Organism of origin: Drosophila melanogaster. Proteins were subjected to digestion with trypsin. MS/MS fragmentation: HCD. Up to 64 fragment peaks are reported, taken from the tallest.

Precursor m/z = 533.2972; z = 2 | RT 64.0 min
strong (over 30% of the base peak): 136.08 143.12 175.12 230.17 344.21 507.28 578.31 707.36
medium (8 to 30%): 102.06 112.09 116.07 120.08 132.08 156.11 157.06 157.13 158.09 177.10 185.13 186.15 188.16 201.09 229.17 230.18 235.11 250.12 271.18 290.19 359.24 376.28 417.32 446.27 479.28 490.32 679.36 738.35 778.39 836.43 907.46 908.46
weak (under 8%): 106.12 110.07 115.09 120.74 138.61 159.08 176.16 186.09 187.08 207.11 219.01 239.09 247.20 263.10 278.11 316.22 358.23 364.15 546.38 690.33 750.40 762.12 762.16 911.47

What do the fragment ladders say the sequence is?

A neutral mass of 1064.580 Da follows from the precursor at m/z 533.2972 with charge 2+.

b series, read from the N-terminus, beginning at a proton (1.007):
b1 344.21: +343.20 = N with the terminal +229.16
b2 507.28: +163.07 = Y
b3 578.31: +71.03 = A
b4 707.36: +129.05 = E
b5 778.39: +71.03 = A
From the last b ion up to MH+ less water: 269.19 = tentatively L/I + R, order unknown

That gives (tmt)-NYAEA{269.19}; these steps do not settle the rest.

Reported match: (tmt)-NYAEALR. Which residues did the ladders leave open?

The gap of 269.19 is LR, calculated 269.185.
Total: 1064.582 Da calculated, 1064.580 Da from the precursor.

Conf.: probable
Annotated peaks:
mz,ion
175.12,y1+
230.17,tag ion
707.36,b4+
578.31,b3+
507.28,b2+
344.21,b1+
136.08,immonium Y
158.09,y1-NH3+
359.24,y3+
102.06,immonium E
479.28,a2+
112.09,immonium R-NH3
679.36,a4+
778.39,b5+
271.18,y2-NH3+
364.15,int(YAE)
750.40,a5+
316.22,a1+
690.33,b4-NH3+